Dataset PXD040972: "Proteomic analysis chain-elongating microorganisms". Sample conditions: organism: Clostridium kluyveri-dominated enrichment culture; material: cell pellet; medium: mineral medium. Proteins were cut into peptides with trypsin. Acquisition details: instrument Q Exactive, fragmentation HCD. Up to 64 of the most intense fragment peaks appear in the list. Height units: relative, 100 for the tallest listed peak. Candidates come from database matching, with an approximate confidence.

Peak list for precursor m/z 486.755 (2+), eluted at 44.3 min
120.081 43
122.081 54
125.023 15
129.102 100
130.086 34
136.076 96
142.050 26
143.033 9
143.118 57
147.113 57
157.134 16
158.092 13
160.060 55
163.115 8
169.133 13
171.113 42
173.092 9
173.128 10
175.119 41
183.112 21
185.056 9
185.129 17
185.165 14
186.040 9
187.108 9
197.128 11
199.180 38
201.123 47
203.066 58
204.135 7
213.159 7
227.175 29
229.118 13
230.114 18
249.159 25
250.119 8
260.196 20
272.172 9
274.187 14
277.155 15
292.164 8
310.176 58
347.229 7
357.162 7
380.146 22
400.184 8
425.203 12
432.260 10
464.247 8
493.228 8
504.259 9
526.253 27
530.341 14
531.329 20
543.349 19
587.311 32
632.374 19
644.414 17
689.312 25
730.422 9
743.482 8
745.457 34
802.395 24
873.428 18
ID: VALYTDYK
Posterior probability: 0.99
Runners-up: none close
PTMs: none
Chemical formula: C46H69N9O14
Explained intensity: 39%
Backbone bonds with an ion: 7 of 7
Neutral mass: 971.495 Da
Residues the ladder does not order: none
Interpreted peaks: {"147.113": "y1+", "310.176": "y2+", "425.203": "y3+", "526.253": "y4+", "689.312": "y5+", "802.395": "y6+", "873.428": "y7+", "171.113": "b2+", "129.102": "y1-H2O+", "130.086": "y1-NH3+", "292.164": "y2-H2O+", "143.118": "a2+", "380.146": "internal YTD", "493.228": "internal LYTD", "136.076": "Y immonium"}